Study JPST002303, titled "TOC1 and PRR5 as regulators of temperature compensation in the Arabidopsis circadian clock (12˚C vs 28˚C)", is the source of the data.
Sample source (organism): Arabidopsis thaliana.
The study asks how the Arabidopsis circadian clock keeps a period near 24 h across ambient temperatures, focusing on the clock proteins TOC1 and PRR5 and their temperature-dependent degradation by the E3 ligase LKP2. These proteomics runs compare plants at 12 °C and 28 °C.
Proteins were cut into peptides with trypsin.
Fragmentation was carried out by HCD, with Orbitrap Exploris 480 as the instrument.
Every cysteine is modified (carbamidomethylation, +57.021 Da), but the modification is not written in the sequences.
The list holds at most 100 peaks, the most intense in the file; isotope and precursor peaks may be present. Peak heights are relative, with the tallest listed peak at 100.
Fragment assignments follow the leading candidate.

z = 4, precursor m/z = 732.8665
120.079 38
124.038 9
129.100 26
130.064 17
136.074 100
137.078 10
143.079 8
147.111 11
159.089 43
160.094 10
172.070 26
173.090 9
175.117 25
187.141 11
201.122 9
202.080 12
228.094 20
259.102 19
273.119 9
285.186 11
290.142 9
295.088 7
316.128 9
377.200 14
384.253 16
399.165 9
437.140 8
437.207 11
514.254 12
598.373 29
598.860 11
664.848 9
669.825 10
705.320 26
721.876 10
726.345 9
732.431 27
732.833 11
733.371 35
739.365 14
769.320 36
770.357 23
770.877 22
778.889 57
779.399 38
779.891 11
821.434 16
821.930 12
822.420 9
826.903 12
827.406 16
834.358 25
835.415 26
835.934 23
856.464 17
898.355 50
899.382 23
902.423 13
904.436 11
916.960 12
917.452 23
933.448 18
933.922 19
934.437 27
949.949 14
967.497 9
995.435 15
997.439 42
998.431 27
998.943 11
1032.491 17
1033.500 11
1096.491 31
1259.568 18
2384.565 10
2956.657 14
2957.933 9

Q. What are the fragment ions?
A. 175.117: y1 +R, 290.142: y2 +D, 437.207: y3 +F, 769.320: y6 +GM[Oxidation]Q, 898.355: y7 +E, 997.439: y8 +V, 1096.491: y9 +V, 1259.568: y10 +Y, 285.186: b3 +KGV, 384.253: b4 +V, 598.373: b6 +TL, 856.464: b8 +EE, 664.848: b13 2+, 721.876: b14 2+ +N, 778.889: b15 2+ +N, 916.960: b17 2+ +LY, 273.119: y2-NH3, 705.320: y6-CH4SO, 834.358: y7-CH4SO, 1032.491: y9-CH4SO, 826.903: b16-NH3 2+, 120.079: imm(F), 136.074: imm(Y), 137.078: imm(Y) M+1, 827.406: b16-NH3 2+ M+1, 1033.500: y9-CH4SO M+1

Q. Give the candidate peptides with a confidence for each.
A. KGVVTLEEGKSAENNLYVVEGM[Oxidation]QFDR
Assignment confidence: confident

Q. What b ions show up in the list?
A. b3, b4, b6, b8, b13, b14, b15 and b17.

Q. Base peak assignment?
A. The peak at m/z 136.074 is the ion imm(Y), which here means the immonium ion of tyrosine.

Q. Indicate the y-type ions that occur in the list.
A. y1, y2, y3, y6, y7, y8, y9 and y10.